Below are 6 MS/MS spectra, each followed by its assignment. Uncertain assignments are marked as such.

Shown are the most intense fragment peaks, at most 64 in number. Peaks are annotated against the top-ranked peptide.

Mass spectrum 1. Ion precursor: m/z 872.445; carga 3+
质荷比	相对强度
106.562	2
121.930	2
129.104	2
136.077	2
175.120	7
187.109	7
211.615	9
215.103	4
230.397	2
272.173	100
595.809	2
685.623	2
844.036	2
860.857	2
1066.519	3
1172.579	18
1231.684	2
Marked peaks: y(1) at 175.12, a(2) at 187.11, b(2) at 215.10, y(2) at 272.17, b(21) 2+ at 1172.58, y(10) at 1231.68
Suggested sequence: DVAGADEEKQELVEVVEFLKDPR
Confidence in the match: tentative

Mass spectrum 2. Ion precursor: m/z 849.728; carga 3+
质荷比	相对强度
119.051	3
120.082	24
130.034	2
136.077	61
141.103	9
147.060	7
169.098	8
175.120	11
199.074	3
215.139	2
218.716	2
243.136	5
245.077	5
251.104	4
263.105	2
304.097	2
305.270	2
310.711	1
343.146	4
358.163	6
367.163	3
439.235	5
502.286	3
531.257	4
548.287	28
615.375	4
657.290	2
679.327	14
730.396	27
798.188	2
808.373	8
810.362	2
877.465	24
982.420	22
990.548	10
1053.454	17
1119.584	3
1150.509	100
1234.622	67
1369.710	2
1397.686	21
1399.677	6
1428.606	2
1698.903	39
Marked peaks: immonium F at 120.08, immonium Y at 136.08, internal PA-CO at 141.10, internal PA at 169.10, y(1) at 175.12, internal LT at 215.14, b(4)-NH3 2+ at 243.14, internal ED at 245.08, internal DF at 263.11, internal C[+71.0371]E at 304.10, internal PAC[+71.0371] at 343.15, internal LED at 358.16, b(7) 2+ at 439.24, b(4) at 502.29, y(4)-NH3 at 531.26, y(4) at 548.29, b(5) at 615.38, y(10) 2+ at 657.29, y(5) at 679.33, b(6) at 730.40, y(6) at 808.37, b(7) at 877.47, y(7) at 982.42, b(8) at 990.55, y(8) at 1053.45, b(9) at 1119.58, y(9) at 1150.51, b(10) at 1234.62, b(11) at 1397.69, y(11) at 1428.61
Suggested sequence: RLTMLDFLEDYPAC[+71.0371]EMPFER
Confidence in the match: good

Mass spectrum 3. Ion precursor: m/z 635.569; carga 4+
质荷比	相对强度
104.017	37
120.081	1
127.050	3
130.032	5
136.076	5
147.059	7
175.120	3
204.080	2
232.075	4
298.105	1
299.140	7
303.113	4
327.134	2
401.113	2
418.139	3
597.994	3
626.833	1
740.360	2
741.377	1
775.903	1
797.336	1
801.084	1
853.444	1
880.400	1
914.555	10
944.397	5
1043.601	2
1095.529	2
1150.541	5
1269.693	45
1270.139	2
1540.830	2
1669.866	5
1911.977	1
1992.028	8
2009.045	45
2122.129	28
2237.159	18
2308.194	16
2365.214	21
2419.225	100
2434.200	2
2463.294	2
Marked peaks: a(1) at 147.06, y(1) at 175.12, a(2) at 204.08, b(2) at 232.08, b(3) at 303.11, b(4) at 418.14, y(11)-NH3 2+ at 626.83, internal PIEERD at 740.36, y(8) at 914.56, y(9) at 1043.60, y(11) at 1269.69, precursor 2+ at 1270.14, y(13) at 1540.83, y(14) at 1669.87, y(16) at 1911.98, y(17)-NH3 at 1992.03, y(17) at 2009.05, y(18) at 2122.13, y(19) at 2237.16, y(20) at 2308.19, y(21) at 2365.21
Suggested sequence: C[+71.0371]GADIPIEERDPEEVRQISGVR
Confidence in the match: good

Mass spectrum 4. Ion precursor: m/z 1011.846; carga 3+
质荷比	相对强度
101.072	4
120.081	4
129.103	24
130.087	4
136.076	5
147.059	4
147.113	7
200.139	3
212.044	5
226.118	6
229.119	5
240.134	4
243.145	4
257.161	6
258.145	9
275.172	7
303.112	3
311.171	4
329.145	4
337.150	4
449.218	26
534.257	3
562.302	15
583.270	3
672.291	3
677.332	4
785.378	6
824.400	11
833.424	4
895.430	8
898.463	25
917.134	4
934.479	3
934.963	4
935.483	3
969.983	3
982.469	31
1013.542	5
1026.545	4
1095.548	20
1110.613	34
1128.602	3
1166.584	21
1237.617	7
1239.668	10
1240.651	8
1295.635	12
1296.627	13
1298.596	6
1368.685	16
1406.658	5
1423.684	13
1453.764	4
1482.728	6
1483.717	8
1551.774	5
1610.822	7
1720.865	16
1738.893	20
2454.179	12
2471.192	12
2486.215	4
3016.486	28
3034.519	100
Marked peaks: immonium Q at 101.07, immonium F at 120.08, y(1)-H2O at 129.10, y(1)-NH3 at 130.09, y(1) at 147.11, internal DL at 229.12, internal NK at 243.15, y(2)-H2O at 257.16, a(3) at 258.15, y(2) at 275.17, internal C[+71.0371]Q at 303.11, internal QEA at 329.15, y(3) at 449.22, y(4) at 562.30, b(6) at 672.29, y(5) at 677.33, b(7) at 785.38, y(6) at 824.40, y(14) 2+ at 833.42, y(7) at 895.43, b(8) at 898.46, b(16) 2+ at 934.48, b(17) 2+ at 969.98, y(8) at 982.47, b(18) 2+ at 1026.55, y(9) at 1095.55, b(10) at 1110.61, y(10) at 1166.58, b(11) at 1239.67, y(11) at 1295.64, y(11) 13C at 1296.63, b(12) at 1368.69, y(12)-NH3 at 1406.66, y(12) at 1423.68, b(13) at 1482.73, y(13) at 1551.77, b(14) at 1610.82, b(15)-H2O at 1720.87, b(15) at 1738.89, b(22)-H2O at 2454.18
Suggested sequence: VADDRDLLIVEENKQEALSAFDIC[+71.0371]QK
Confidence in the match: good

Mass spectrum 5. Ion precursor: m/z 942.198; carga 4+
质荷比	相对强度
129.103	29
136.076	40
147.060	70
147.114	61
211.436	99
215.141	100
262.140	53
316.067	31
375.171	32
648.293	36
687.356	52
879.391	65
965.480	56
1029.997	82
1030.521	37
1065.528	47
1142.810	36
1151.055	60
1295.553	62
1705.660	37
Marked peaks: y(1)-H2O at 129.10, immonium Y at 136.08, y(1) at 147.11, a(2) at 215.14, y(2) at 262.14, y(3)-H2O at 375.17, y(7) at 879.39, b(17) 2+ at 1030.00, b(19) 2+ at 1151.06, y(10) at 1295.55
Suggested sequence: EIPEEYKEQAEELRNSLIEAVC[+71.0371]ELDEELMDK
Confidence in the match: tentative

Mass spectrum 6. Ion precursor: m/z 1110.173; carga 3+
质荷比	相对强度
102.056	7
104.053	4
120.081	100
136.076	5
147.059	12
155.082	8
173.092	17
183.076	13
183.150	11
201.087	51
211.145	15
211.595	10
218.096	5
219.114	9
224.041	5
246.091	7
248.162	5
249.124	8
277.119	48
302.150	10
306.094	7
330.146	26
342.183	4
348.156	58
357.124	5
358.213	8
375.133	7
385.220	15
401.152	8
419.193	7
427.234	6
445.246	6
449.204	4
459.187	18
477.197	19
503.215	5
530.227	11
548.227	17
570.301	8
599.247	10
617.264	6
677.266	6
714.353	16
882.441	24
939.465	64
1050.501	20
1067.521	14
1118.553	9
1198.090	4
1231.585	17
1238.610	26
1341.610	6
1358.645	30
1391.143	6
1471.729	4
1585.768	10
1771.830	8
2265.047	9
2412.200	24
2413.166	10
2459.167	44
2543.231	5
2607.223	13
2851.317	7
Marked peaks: a(1) at 102.06, immonium M at 104.05, immonium F at 120.08, immonium Y at 136.08, internal GP at 155.08, a(2) at 173.09, b(2)-H2O at 183.08, internal PI-CO at 183.15, b(2) at 201.09, internal PI at 211.15, internal AC[+71.0371]-CO at 218.10, internal AF at 219.11, internal AC[+71.0371] at 246.09, y(2) at 248.16, internal FE-CO at 249.12, internal FE at 277.12, internal C[+71.0371]M at 306.09, b(3)-H2O at 330.15, internal MPI at 342.18, b(3) at 348.16, internal EAC[+71.0371]-H2O at 357.12, internal PIF at 358.21, internal EAC[+71.0371] at 375.13, y(3) at 385.22, internal AFEA at 419.19, internal PIFS at 445.25, a(4) at 449.20, b(4)-H2O at 459.19, b(4) at 477.20, b(5)-H2O at 530.23, y(5) at 570.30, y(7) at 714.35, y(9) at 882.44, y(10) at 939.47, y(11)-NH3 at 1050.50, y(11) at 1067.52, y(23) 2+ at 1238.61, y(13)-NH3 at 1341.61, y(13) at 1358.65, y(25) 2+ at 1391.14, y(14) at 1471.73, y(15) at 1585.77, y(17) at 1771.83, y(23)-CH4SO at 2412.20, y(23)-NH3 at 2459.17, y(24)-CH4SO at 2543.23, y(24) at 2607.22
Suggested sequence: EAFEAC[+71.0371]MPIFSLM[+15.9949]GENIQYQGPAGSGQHTK
Confidence in the match: good

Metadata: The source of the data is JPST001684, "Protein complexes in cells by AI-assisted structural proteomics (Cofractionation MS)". Species sampled: Bacillus subtilis subsp. subtilis str. 168. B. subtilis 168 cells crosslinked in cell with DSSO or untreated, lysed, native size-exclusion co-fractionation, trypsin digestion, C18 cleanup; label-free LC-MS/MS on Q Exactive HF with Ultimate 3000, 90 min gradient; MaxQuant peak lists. Proteolysis was carried out with trypsin.